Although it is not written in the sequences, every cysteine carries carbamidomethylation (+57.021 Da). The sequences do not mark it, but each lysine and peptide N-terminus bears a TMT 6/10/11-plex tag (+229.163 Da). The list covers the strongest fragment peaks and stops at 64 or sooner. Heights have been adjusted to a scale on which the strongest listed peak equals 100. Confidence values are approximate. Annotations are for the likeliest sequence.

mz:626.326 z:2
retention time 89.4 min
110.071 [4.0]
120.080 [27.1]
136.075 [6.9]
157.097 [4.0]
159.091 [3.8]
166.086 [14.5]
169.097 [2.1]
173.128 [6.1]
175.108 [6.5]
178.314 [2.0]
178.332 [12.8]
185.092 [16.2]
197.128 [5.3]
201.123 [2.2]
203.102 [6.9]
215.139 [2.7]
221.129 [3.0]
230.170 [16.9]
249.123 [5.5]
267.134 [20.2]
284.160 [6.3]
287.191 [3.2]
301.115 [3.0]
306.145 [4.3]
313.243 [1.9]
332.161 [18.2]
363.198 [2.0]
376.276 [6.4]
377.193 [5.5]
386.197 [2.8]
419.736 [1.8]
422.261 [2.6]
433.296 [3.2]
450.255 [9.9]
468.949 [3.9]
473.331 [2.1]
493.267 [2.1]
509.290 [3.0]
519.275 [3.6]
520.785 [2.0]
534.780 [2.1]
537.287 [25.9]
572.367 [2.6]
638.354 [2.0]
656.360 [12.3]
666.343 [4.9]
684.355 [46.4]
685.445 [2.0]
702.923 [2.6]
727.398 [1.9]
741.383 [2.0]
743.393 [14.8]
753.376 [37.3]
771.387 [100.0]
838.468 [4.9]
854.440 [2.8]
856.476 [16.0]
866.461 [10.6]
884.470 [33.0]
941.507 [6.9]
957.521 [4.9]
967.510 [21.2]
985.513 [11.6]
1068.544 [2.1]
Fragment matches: {"120.080": "immonium F", "136.075": "immonium Y", "166.086": "y1+", "173.128": "SL-CO internal", "175.108": "TT-CO internal", "185.092": "TT-H2O internal", "197.128": "LT-H2O internal", "201.123": "SL internal", "203.102": "TT internal", "215.139": "LT internal", "230.170": "intact tag", "249.123": "y2-H2O+", "267.134": "y2+", "287.191": "b1+", "422.261": "a2+", "450.255": "b2+", "509.290": "a3+", "519.275": "b3-H2O+", "537.287": "b3+", "656.360": "a4+", "666.343": "b4-H2O+", "684.355": "b4+", "743.393": "a5+", "753.376": "b5-H2O+", "771.387": "b5+", "856.476": "a6+", "866.461": "b6-H2O+", "884.470": "b6+", "957.521": "a7+", "967.510": "b7-H2O+", "985.513": "b7+"}
Proposed peptide: GYSFSLTTF
Chance of being right: 99%
Also possible: none
Molecular formula: C57[13C]4H87N10[15N]O17
Matched intensity: 79%
Backbone bonds with an ion: 8 of 8
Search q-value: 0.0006
Source protein: Proteasome subunit alpha type-2 (PSMA2, P25787)
Protein positions: 5-13
Species: Homo sapiens
Neutral mass: 1250.637 Da
Peptide ends: one end was not made by the enzyme
Order not fixed by the main ion series: none

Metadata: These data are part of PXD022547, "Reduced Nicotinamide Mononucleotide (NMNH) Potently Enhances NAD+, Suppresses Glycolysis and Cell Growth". Origin (species): Homo sapiens. The sample: material: cultured cells. Peptides were generated by digestion with trypsin. Instrument and fragmentation method: Orbitrap Fusion Lumos, HCD.